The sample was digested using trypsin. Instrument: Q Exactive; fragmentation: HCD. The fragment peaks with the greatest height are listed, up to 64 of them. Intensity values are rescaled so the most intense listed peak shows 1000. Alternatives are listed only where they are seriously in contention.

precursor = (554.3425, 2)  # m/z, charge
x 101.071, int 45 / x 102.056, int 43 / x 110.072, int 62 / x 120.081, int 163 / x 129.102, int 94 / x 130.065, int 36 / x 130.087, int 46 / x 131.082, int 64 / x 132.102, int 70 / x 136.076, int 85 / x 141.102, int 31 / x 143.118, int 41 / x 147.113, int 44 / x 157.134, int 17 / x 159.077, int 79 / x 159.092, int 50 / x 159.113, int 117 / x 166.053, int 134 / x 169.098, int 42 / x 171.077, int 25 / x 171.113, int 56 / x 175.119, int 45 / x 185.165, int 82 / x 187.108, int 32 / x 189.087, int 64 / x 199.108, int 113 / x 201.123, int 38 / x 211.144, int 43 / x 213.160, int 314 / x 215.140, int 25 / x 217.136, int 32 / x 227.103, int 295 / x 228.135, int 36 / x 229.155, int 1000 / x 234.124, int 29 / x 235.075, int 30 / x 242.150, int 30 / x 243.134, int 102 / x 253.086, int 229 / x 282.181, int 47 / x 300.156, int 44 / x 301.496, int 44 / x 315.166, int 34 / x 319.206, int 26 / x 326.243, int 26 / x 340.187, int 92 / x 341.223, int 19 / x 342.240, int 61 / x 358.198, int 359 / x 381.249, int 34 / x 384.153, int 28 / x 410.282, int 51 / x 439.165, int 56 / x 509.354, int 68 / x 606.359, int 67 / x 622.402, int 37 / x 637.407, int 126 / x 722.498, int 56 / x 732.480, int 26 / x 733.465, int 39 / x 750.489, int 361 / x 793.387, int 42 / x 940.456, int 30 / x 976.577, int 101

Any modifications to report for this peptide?
No modification to report.

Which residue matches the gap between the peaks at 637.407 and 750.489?
The separation is 113.082, consistent with leucine or isoleucine (L/I) at residue mass 113.084.

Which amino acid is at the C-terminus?
L/I = leucine or isoleucine.

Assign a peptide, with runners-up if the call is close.
KPALVQLPEL
P(correct): 0.99
Alternatives: nothing close

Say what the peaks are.
| m/z | ion |
|---|---|
| 101.071 | Q immonium |
| 102.056 | E immonium |
| 132.102 | y1 |
| 243.134 | y2-H2O |
| 282.181 | internal PAL |
| 319.206 | b6++ |
| 340.187 | y3-H2O |
| 358.198 | y3 |
| 381.249 | internal PALV |
| 410.282 | b4 |
| 637.407 | b6 |
| 722.498 | a7 |
| 732.480 | b7-H2O |
| 733.465 | b7-NH3 |
| 750.489 | b7 |
| 976.577 | b9 |

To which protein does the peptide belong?
Regulator of chromosome condensation (RCC1, A0A8V0Z0C9, Gallus gallus), residues 58 to 67.

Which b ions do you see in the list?
b4, b6, b7 and b9.

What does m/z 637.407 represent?
m/z 637.407 is due to b6, that is, the first 6 residues (KPALVQ), charge 1+.

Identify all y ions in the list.
y1 and y3.